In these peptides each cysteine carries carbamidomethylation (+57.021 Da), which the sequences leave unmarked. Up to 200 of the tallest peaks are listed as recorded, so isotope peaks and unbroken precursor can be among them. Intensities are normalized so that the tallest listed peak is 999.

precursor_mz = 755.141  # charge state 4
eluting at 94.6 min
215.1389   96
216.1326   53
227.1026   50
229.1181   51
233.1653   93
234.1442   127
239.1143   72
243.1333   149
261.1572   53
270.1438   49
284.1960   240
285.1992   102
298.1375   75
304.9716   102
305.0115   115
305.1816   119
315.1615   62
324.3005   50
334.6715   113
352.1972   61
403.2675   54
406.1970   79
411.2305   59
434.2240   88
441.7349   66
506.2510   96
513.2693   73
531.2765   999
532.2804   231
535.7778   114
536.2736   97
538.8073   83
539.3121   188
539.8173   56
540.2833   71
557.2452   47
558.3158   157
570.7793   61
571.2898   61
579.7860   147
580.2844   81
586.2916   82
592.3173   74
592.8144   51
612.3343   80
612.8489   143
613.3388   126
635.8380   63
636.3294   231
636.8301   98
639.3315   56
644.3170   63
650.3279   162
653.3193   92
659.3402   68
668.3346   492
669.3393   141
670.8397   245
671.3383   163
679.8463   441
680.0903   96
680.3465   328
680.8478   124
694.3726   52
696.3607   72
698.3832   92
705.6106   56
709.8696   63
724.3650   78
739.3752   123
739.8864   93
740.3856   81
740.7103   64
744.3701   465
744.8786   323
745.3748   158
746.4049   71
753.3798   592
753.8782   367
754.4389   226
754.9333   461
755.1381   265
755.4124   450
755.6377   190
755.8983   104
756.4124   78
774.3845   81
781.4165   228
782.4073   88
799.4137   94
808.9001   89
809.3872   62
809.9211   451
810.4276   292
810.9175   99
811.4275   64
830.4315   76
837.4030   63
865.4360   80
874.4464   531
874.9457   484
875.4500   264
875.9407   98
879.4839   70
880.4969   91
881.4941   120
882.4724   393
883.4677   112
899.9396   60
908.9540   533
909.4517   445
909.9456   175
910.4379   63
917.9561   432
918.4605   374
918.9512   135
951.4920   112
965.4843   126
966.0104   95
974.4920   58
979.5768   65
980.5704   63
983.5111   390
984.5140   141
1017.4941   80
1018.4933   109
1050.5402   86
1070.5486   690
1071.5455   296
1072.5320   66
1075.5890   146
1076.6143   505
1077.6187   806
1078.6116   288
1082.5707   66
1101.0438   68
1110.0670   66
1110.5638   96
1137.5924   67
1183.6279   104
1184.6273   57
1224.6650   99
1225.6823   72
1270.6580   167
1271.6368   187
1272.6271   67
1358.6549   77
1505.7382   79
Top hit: no reliable match
Measured neutral mass: 3016.535 Da

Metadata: Proteolysis was carried out with trypsin. Measured on Q Exactive HF-X (HCD).